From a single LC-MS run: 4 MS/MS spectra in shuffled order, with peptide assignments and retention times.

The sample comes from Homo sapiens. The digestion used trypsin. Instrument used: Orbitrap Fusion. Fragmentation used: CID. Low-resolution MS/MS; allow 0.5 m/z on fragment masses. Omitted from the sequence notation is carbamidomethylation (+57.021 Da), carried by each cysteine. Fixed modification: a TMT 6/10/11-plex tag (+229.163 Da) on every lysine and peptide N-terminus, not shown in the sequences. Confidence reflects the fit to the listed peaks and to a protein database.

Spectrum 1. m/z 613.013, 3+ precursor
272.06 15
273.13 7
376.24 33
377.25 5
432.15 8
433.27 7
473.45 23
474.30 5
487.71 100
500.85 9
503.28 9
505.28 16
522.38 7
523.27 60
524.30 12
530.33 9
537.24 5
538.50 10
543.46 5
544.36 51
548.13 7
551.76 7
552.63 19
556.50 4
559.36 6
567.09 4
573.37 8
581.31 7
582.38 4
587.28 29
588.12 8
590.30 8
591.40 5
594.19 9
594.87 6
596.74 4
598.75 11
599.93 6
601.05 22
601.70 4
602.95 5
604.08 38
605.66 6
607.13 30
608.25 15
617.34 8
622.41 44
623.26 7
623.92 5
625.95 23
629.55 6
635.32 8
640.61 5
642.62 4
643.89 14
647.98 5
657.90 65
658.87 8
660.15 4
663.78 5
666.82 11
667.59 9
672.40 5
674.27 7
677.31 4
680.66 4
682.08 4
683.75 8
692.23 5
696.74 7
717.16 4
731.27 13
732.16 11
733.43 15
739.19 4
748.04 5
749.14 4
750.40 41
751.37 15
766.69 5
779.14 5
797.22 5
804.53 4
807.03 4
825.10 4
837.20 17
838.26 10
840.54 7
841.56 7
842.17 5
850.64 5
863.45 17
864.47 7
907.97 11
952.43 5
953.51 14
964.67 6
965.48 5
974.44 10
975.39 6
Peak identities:
| m/z | ion |
|---|---|
| 376.24 | y1 +K |
| 523.27 | y2 +F |
| 622.41 | y3 +V |
| 750.40 | y4 +Q |
| 863.45 | y5 +L |
| 432.15 | y5 2+ |
| 500.85 | y6 2+ +H |
| 625.95 | y8 2+ +SY |
| 587.28 | b3 +LED |
| 674.27 | b4 +S |
| 974.44 | b6 +YH |
| 487.71 | b6 2+ |
| 544.36 | b7 2+ +L |
| 657.90 | b9 2+ +QV |
| 731.27 | b10 2+ +F |
| 505.28 | y2-H2O |
| 733.43 | y4-NH3 |
| 607.13 | precursor-H2O 3+ |
| 377.25 | y1 isotope |
| 524.30 | y2 isotope |
| 588.12 | b3 isotope |
| 623.26 | y3 isotope |
| 751.37 | y4 isotope |
| 864.47 | y5 isotope |
| 975.39 | b6 isotope |
Rank 1: LEDSYHLQVFK [near certain, 99%]
RT (min): 104.9

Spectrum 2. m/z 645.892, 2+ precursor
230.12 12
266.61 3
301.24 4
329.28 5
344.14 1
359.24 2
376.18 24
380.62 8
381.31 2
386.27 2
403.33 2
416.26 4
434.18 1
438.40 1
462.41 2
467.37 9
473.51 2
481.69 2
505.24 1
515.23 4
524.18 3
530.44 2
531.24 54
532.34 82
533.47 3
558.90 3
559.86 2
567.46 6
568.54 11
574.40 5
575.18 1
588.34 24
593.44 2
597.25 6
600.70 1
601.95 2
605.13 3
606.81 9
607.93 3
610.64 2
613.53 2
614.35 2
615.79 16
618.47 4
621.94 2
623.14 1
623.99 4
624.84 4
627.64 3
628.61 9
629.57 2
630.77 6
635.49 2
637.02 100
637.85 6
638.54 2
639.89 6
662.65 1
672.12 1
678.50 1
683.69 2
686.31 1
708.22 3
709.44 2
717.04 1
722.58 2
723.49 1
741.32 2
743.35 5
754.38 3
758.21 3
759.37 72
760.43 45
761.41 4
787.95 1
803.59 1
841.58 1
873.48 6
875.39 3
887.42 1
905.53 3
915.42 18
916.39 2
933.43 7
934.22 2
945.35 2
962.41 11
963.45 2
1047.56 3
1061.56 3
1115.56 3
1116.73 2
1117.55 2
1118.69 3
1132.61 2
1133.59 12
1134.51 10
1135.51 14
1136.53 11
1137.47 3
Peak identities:
| m/z | ion |
|---|---|
| 376.18 | y1 +K |
| 532.34 | y2 +R |
| 760.43 | y4 +LD |
| 380.62 | y4 2+ |
| 875.39 | y5 +D |
| 962.41 | y6 +S |
| 329.28 | b1 +V |
| 416.26 | b2 +S |
| 531.24 | b3 +D |
| 759.37 | b5 +LD |
| 915.42 | b6 +R |
| 515.23 | y2-NH3 |
| 743.35 | y4-NH3 |
| 741.32 | b5-H2O |
| 301.24 | a1 |
| 637.02 | precursor-H2O 2+ |
| 533.47 | y2 isotope |
| 761.41 | y4 isotope |
| 916.39 | b6 isotope |
| 963.45 | y6 isotope |
Rank 1: VSDLDRK [very likely, 90%]
RT (min): 33.2

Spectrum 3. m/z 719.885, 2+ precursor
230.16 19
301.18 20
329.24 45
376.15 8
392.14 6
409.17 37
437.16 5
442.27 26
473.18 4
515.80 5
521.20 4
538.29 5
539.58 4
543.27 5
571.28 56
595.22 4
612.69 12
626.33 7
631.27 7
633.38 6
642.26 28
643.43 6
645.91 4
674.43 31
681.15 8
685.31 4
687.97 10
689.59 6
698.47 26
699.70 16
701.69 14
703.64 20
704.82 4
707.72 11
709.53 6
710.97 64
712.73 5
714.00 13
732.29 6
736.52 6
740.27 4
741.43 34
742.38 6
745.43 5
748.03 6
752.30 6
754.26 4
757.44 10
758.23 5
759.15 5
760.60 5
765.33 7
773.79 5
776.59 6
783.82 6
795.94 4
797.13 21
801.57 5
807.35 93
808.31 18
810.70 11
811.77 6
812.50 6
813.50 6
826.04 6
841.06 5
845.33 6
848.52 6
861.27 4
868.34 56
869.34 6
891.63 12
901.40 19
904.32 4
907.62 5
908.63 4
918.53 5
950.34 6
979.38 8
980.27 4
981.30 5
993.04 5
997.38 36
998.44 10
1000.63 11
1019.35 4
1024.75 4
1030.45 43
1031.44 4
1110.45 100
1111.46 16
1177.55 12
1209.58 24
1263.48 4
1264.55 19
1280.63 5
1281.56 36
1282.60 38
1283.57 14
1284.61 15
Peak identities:
| m/z | ion |
|---|---|
| 409.17 | y3 +FSR |
| 538.29 | y4 +E |
| 868.34 | y7 +AVC |
| 997.38 | y8 +E |
| 1110.45 | y9 +L |
| 329.24 | b1 +V |
| 442.27 | b2 +L |
| 571.28 | b3 +E |
| 642.26 | b4 +A |
| 741.43 | b5 +V |
| 901.40 | b6 +C |
| 1030.45 | b7 +E |
| 1177.55 | b8 +F |
| 1264.55 | b9 +S |
| 392.14 | y3-NH3 |
| 521.20 | y4-NH3 |
| 681.15 | y5-NH3 |
| 979.38 | y8-H2O |
| 301.18 | a1 |
| 543.27 | a3 |
| 710.97 | precursor-H2O 2+ |
| 643.43 | b4 isotope |
| 742.38 | b5 isotope |
| 869.34 | y7 isotope |
| 998.44 | y8 isotope |
| 1031.44 | b7 isotope |
| 1111.46 | y9 isotope |
Rank 1: VLEAVCEFSR [near certain, 99%]
RT (min): 117.3

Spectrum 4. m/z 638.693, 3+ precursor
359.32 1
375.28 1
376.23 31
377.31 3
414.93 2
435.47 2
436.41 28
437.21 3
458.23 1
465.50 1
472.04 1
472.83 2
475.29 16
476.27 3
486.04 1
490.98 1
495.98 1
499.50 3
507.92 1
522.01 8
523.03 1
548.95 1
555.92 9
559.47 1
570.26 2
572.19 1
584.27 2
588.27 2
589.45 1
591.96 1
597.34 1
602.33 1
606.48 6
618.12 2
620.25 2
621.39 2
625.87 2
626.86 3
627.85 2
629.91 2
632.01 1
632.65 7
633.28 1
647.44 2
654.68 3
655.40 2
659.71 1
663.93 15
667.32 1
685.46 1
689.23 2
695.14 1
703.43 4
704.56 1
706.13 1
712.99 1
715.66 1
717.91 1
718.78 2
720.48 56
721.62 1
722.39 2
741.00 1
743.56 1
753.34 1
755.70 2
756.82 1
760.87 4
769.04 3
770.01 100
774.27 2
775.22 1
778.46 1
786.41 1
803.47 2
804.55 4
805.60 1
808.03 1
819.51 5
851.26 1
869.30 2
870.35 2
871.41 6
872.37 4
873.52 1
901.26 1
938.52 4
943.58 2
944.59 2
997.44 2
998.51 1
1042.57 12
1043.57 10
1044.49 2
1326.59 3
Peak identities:
| m/z | ion |
|---|---|
| 376.23 | y1 +K |
| 475.29 | y2 +V |
| 703.43 | y4 +DL |
| 804.55 | y5 +T |
| 722.39 | b4 |
| 869.30 | b5 +F |
| 997.44 | b6 +Q |
| 555.92 | b7 2+ +L |
| 606.48 | b8 2+ +T |
| 1326.59 | b9 +D |
| 663.93 | b9 2+ |
| 720.48 | b10 2+ +L |
| 770.01 | b11 2+ +V |
| 760.87 | b11-H2O 2+ |
| 632.65 | precursor-H2O 3+ |
| 377.31 | y1 isotope |
| 476.27 | y2 isotope |
| 704.56 | y4 isotope |
| 805.60 | y5 isotope |
| 998.51 | b6 isotope |
Rank 1: EAEYFQLTDLVK [near certain, 99%]
RT (min): 160.5